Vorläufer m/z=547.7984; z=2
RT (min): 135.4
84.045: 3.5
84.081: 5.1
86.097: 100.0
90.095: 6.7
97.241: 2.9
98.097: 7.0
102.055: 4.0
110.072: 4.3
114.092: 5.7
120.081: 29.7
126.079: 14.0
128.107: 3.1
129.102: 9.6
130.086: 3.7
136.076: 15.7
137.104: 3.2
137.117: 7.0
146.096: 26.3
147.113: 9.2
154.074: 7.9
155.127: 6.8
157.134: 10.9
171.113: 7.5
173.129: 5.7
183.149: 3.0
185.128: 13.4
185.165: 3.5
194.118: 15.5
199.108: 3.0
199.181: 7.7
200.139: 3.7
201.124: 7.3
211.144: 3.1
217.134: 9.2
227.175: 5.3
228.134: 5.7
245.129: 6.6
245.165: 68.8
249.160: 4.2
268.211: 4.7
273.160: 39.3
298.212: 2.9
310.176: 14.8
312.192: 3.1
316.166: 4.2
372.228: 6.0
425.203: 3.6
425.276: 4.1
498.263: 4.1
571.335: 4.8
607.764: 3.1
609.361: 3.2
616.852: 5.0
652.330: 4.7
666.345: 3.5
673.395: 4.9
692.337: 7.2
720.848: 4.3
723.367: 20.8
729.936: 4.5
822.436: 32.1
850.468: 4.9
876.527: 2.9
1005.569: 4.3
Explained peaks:
147.113,y1 +K
310.176,y2 +Y
425.203,y3 +D
652.330,y5 +NL
723.367,y6 +A
822.436,y7 +V
273.160,b2 +[+26.0157]-VF
372.228,b3 +V
129.102,y1-H2O
130.086,y1-NH3
98.097,a1
245.165,a2
171.113,int. VA
200.139,int. NL-CO
228.134,int. NL
84.081,imm K-NH3
86.097,imm L/I
120.081,imm F
136.076,imm Y
Call: [+26.0157]-VFVANLDYK [moderate, 75%] / something unlisted [very low, 25%]
Measured neutral mass: 1093.582 Da

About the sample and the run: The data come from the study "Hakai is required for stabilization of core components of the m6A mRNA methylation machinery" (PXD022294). Sample source (organism): Drosophila melanogaster. Proteolytic enzyme: trypsin. Note that the data were acquired on Q Exactive Plus with HCD fragmentation.